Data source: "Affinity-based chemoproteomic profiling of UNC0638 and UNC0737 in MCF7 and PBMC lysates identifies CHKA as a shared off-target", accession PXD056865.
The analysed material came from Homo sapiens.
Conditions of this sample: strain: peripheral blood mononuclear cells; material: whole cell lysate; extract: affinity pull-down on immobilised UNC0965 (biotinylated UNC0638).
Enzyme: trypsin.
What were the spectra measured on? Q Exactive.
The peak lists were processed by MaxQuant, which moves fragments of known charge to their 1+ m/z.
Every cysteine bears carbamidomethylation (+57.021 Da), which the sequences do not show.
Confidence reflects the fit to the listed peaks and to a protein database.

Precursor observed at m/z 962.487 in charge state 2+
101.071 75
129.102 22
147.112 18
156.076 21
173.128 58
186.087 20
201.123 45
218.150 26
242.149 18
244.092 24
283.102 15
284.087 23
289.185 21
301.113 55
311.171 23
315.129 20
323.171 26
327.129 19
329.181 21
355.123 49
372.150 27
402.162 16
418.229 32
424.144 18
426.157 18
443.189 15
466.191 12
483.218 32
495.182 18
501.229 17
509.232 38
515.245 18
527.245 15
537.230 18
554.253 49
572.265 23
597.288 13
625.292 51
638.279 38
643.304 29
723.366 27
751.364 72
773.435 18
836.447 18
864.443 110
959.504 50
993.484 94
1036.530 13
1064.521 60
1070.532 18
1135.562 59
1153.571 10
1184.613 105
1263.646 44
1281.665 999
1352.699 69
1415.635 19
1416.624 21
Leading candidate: SLQGDAAPPQGEELIEAAK
Match probability: 0.99
Formula: C82H134N22O31; Share of listed intensity explained: 73%; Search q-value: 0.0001; Protein match: Diacylglycerol kinase zeta (DGKZ, Q13574)
Explained peaks: [(1281.67, "y(12)"), (1184.61, "y(11)"), (101.07, "immonium Q"), (1352.70, "y(13)"), (173.13, "a(2)"), (301.11, "internal QGD"), (625.29, "b(7)-H2O"), (959.50, "y(9)"), (554.25, "b(6)-H2O"), (201.12, "b(2)"), (1263.65, "y(12)-H2O"), (638.28, "internal PPQGEE"), (509.23, "internal PPQGE"), (418.23, "y(4)"), (483.22, "b(5)-H2O"), (643.30, "b(7)"), (372.15, "internal QGDA"), (218.15, "y(2)"), (323.17, "internal PPQ"), (244.09, "internal GDA"), (311.17, "b(3)-H2O"), (572.27, "b(6)"), (129.10, "y(1)-H2O"), (329.18, "b(3)"), (289.19, "y(3)"), (315.13, "internal QGE"), (186.09, "internal QG"), (1070.53, "y(10)-NH3"), (242.15, "internal LQ"), (773.44, "y(7)"), (147.11, "y(1)"), (501.23, "b(5)")]